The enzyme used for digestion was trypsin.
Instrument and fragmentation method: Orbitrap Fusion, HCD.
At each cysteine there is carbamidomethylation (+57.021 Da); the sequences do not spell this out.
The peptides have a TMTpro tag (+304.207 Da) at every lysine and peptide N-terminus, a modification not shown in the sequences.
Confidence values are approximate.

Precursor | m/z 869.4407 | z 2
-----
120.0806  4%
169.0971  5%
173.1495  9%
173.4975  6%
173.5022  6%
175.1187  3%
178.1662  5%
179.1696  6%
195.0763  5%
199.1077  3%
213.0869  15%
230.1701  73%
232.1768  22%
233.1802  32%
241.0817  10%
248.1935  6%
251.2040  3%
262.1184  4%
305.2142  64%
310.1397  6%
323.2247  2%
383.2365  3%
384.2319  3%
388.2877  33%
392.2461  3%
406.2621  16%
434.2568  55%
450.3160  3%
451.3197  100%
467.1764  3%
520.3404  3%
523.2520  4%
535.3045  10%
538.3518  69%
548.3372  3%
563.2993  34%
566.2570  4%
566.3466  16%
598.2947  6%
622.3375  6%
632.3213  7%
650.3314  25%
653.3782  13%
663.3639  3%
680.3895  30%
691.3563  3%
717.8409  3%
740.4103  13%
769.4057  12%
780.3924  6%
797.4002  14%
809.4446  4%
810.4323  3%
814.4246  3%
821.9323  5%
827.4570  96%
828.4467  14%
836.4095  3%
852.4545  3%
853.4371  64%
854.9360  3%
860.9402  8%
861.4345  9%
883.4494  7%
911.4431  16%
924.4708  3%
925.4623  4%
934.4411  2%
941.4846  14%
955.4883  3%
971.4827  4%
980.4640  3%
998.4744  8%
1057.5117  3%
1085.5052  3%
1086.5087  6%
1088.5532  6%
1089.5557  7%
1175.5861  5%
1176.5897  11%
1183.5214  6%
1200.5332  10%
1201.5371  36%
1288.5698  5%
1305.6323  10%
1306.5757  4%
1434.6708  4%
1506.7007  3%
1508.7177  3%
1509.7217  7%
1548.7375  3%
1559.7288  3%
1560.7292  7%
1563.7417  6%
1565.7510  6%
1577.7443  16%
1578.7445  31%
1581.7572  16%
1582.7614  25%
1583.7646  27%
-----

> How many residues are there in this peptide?
Length: 10 residues.

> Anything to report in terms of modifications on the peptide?
No, none.

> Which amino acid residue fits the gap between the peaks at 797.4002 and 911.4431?
Subtraction gives 114.0429, which matches the residue mass of asparagine (N) (114.0429).

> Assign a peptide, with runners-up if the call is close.
EESFNSSDSK (prob. 0.99)

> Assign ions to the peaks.
451.3197 y1 +K | 538.3518 y2 +S | 653.3782 y3 +D | 740.4103 y4 +S | 941.4846 y6 +NS | 1088.5532 y7 +F | 1175.5861 y8 +S | 434.2568 b1 +E | 563.2993 b2 +E | 650.3314 b3 +S | 797.4002 b4 +F | 911.4431 b5 +N | 998.4744 b6 +S | 1085.5052 b7 +S | 1200.5332 b8 +D | 520.3404 y2-18 | 632.3213 b3-18 | 980.4640 b6-18 | 406.2621 a1 | 535.3045 a2 | 622.3375 a3 | 769.4057 a4 | 883.4494 a5 | 1057.5117 a7 | 262.1184 internal FN | 120.0806 Imm-F | 305.2142 intact tag | 1089.5557 y7 M+1

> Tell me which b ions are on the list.
b1, b2, b3, b4, b5, b6, b7 and b8.